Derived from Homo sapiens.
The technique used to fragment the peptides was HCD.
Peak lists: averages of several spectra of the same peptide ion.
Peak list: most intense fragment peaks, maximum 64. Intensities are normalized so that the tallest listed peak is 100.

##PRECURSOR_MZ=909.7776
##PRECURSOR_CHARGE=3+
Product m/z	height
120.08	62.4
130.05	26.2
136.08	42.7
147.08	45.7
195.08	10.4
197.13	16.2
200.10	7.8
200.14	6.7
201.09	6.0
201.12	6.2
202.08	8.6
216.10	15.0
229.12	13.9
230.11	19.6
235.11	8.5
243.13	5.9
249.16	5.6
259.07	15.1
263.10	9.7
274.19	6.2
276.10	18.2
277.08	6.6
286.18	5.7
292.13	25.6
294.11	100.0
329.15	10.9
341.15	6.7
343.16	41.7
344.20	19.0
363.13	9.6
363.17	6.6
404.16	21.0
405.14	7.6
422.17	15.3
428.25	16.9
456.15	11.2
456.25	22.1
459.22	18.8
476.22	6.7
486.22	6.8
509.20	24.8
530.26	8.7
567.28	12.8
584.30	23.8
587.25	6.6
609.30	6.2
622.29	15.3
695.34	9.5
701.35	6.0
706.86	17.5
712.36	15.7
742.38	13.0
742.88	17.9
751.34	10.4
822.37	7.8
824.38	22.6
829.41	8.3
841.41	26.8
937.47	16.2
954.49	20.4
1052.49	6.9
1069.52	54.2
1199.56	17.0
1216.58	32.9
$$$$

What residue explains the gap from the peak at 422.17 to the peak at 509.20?
A difference of 87.03 is observed; it matches serine (S), residue mass 87.03.

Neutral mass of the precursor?
Multiplying (m/z − 1.00728) by 3 gives a neutral mass of 2726.311 Da.

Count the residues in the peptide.
23 residues.

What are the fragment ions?
y1 +Q	147.08
y2 +M[Oxidation]	294.11
y3 +Q	422.17
y4 +S	509.20
y5 +L	622.29
y7 +AE	822.37
b2 +LD	229.12
b3 +N	343.16
b4 +L	456.25
b5 +Q	584.30
b6 +Q	712.36
b7 +E	841.41
b8 +I	954.49
b9 +D	1069.52
b10 +F	1216.58
y1-NH3	130.05
y2-CH4SO	230.11
y2-H2O	276.10
y2-NH3	277.08
y3-H2O	404.16
y3-NH3	405.14
b5-NH3	567.28
b6-NH3	695.34
b7-NH3	824.38
b8-NH3	937.47
b9-NH3	1052.49
b10-NH3	1199.56
a2	201.12
a4	428.25
QA internal	200.10
AE internal	201.09
SQ internal	216.10
DF-CO internal	235.11
EI internal	243.13
DF internal	263.10
LTA internal	286.18
YQ internal	292.13
QAE internal	329.15
SQM[Oxidation] internal	363.13
YQA internal	363.17
LSQM[Oxidation] internal	476.22
QEID internal	486.22
Imm-F	120.08
Imm-Y	136.08

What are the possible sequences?
LDNLQQEIDFLTALYQAELSQM[Oxidation]Q - 0.99